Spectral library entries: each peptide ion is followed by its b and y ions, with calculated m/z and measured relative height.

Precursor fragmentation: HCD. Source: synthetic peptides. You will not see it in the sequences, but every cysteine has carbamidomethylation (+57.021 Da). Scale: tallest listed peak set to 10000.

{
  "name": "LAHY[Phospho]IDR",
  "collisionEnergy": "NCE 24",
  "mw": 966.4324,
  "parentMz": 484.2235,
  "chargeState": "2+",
  "mz_values": [175.12, 185.13, 290.15, 322.19, 392.16, 403.23, 427.68, 565.22, 646.26, 678.30, 783.32, 793.33, 854.36],
  "intensity_values": [700, 300, 100, 700, 10000, 300, 3401, 300, 1700, 100, 1100, 500, 400],
  "annotation": ["y1", "b2", "y2", "b3", "y5++", "y3", "y6++", "b4", "y4", "b5", "y5", "b6", "y6"]
}

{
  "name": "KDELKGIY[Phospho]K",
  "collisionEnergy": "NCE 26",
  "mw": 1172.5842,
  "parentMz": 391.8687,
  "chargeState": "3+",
  "mz_values": [147.11, 244.13, 252.12, 280.63, 344.68, 373.17, 390.14, 401.22, 465.74, 486.26, 503.23, 514.25, 523.25, 560.25, 614.35, 688.34, 801.43],
  "intensity_values": [500, 500, 200, 500, 1100, 700, 5000, 2400, 700, 800, 1000, 700, 8501, 10000, 200, 1300, 400],
  "annotation": ["y1", "b2", "y3++", "y4++", "y5++", "b3", "y2", "y6++", "y7++", "b4", "y3", "b8++", "y8++", "y4", "b5", "y5", "y6"]
}

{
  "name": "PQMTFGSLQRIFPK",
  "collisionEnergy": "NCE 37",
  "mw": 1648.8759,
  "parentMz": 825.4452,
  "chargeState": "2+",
  "mz_values": [147.11, 226.12, 244.17, 357.16, 391.23, 458.21, 573.79, 660.42, 788.48, 901.56, 988.59, 1045.62, 1146.57, 1192.68, 1293.73, 1406.72, 1424.77, 1552.83],
  "intensity_values": [1300, 10000, 3999, 1600, 600, 700, 1100, 400, 500, 300, 800, 3000, 800, 2500, 2600, 500, 2800, 300],
  "annotation": ["y1", "b2", "y2", "b3", "y3", "b4", "b10++", "y5", "y6", "y7", "y8", "y9", "b10", "y10", "y11", "b12", "y12", "y13"]
}

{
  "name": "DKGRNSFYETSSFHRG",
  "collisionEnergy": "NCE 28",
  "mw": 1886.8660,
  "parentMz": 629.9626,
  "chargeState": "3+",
  "mz_values": [302.15, 345.67, 369.20, 396.19, 403.20, 460.71, 484.73, 516.27, 542.25, 549.25, 599.78, 603.30, 643.29, 690.33, 791.38, 805.40, 822.88, 920.42, 968.46, 1083.49, 1097.50],
  "intensity_values": [909, 1818, 2727, 3635, 1818, 909, 4546, 4546, 1818, 8184, 3635, 6362, 909, 10000, 10000, 2727, 4546, 5454, 1818, 1818, 1818],
  "annotation": ["y5++", "y6++", "y3", "y7++", "b7++", "y8++", "b8++", "y4", "y9++", "b9++", "b10++", "y5", "b11++", "y6", "y7", "b7", "y14++", "y8", "b8", "y9", "b9"]
}